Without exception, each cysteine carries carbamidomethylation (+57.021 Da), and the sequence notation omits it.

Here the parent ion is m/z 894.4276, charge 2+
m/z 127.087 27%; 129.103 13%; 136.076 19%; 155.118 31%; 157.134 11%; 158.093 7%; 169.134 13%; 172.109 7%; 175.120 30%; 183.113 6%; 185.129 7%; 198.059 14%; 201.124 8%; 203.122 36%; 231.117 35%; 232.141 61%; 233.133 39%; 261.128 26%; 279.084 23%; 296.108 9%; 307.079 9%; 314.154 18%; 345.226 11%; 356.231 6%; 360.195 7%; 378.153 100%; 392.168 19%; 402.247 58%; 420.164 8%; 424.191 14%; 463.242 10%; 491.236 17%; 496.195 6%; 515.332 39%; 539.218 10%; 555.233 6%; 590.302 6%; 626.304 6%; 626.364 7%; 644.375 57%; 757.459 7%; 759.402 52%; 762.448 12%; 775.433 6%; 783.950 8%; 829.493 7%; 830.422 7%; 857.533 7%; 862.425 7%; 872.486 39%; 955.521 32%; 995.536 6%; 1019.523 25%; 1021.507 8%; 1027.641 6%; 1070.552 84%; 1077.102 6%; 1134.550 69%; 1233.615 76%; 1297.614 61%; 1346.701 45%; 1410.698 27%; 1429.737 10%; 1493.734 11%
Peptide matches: {"VMM(+15.99)LYDM(+15.99)LDELGIGR": "high"}
Bond coverage: 13 of 14; Source protein: Hydrogenase iron-sulfur subunit (vhcD, A0A2L1C8B3); Taxon: Methanococcus maripaludis; Observed mass: 1786.841 Da; Order not fixed by the main ion series: V1-M2
Matched peaks:
m/z 127.087 27% "n/a"; 129.103 13% "n/a"; 136.076 19% "Imm-Y"; 155.118 31% "n/a"; 157.134 11% "n/a"; 158.093 7% "y1-NH3"; 169.134 13% "n/a"; 172.109 7% "n/a"; 175.120 30% "y1"; 183.113 6% "n/a"; 185.129 7% "n/a"; 198.059 14% "n/a"; 201.124 8% "n/a"; 203.122 36% "a2"; 231.117 35% "b2"; 232.141 61% "y2"; 233.133 39% "internal M(+15.99)L-CO"; 261.128 26% "internal M(+15.99)L"; 279.084 23% "internal MM(+15.99)"; 296.108 9% "n/a"; 307.079 9% "n/a"; 314.154 18% "b3-CH4SO"; 345.226 11% "y3"; 356.231 6% "n/a"; 360.195 7% "n/a"; 378.153 100% "b3"; 392.168 19% "internal MM(+15.99)L"; 402.247 58% "y4"; 420.164 8% "n/a"; 424.191 14% "internal M(+15.99)LY"; 463.242 10% "a4"; 491.236 17% "b4"; 496.195 6% "n/a"; 515.332 39% "y5"; 539.218 10% "internal M(+15.99)LYD"; 555.233 6% "internal MM(+15.99)LY"; 590.302 6% "b5-CH4SO"; 626.304 6% "n/a"; 626.364 7% "y6-H2O"; 644.375 57% "y6"; 757.459 7% "n/a"; 759.402 52% "y7"; 762.448 12% "n/a"; 775.433 6% "n/a"; 783.950 8% "n/a"; 829.493 7% "n/a"; 830.422 7% "n/a"; 857.533 7% "n/a"; 862.425 7% "precursor-CH4SO^2"; 872.486 39% "y8"; 955.521 32% "y9-CH4SO"; 995.536 6% "n/a"; 1019.523 25% "y9"; 1021.507 8% "n/a"; 1027.641 6% "n/a"; 1070.552 84% "y10-CH4SO"; 1077.102 6% "n/a"; 1134.550 69% "y10"; 1233.615 76% "y11-CH4SO"; 1297.614 61% "y11"; 1346.701 45% "y12-CH4SO"; 1410.698 27% "y12"; 1429.737 10% "n/a"; 1493.734 11% "y13-CH4SO"

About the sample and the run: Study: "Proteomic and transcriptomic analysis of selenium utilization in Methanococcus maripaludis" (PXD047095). The sample material stems from Methanococcus maripaludis. The sample: strain: JJ (DSM 2067); genome: CP026606; material: cells; medium: McSe medium. The digestion used trypsin. Instrument used: Q Exactive. Fragmentation used: HCD.